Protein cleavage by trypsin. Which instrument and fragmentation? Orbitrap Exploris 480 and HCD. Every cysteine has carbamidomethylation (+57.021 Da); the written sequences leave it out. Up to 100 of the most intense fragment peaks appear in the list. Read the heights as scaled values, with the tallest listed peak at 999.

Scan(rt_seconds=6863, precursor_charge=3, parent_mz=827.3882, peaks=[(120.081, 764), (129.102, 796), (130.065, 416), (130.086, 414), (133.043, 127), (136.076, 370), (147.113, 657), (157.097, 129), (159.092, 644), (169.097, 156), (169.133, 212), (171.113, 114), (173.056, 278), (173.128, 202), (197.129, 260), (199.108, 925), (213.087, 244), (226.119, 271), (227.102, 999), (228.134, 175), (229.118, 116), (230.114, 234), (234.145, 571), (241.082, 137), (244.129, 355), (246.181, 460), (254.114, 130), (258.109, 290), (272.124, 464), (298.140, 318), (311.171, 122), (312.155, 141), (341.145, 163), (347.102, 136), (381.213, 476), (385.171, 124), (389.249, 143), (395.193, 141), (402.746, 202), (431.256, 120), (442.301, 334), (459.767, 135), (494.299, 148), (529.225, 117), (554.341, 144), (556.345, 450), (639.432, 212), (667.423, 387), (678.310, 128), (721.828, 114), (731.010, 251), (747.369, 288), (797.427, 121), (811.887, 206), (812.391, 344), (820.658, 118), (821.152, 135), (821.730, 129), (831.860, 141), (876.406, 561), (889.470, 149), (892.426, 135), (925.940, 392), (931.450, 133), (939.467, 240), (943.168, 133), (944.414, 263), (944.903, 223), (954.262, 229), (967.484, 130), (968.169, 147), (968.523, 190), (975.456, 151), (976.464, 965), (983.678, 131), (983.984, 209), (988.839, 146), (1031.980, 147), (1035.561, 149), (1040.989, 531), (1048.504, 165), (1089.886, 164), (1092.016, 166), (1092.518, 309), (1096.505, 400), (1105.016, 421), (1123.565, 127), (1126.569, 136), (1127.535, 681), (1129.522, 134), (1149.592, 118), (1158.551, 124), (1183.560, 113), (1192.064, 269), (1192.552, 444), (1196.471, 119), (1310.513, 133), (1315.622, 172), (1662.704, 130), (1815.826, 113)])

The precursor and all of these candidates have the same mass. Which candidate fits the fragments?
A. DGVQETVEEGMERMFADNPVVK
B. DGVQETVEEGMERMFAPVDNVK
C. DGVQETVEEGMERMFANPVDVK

Selected: A, DGVQETVEEGMERMFADNPVVK. In terms of matched b and y ions, the counts are 16 for A, 13 for B and 13 for C.

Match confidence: firm, 99%
Assignments: y17++ (976.464); y1-H2O (129.102); imm(F) (120.081); y1 (147.113); y15++ (876.406); y18++ (1040.989); b3 (272.124); y2 (246.181); y5 (556.345); y19++ (1105.016); y1-NH3 (130.086); y19-NH3++ (1096.505); y16++ (925.940); a3 (244.129); y14++ isotope (812.391); y4 (442.301); y13++ (747.369); b2 (173.056); y14++ (811.887); y3++ (173.128); y8 (889.470); y18-H2O++ (1031.980); b3-H2O (254.114); int. NPV (311.171); b5 (529.225)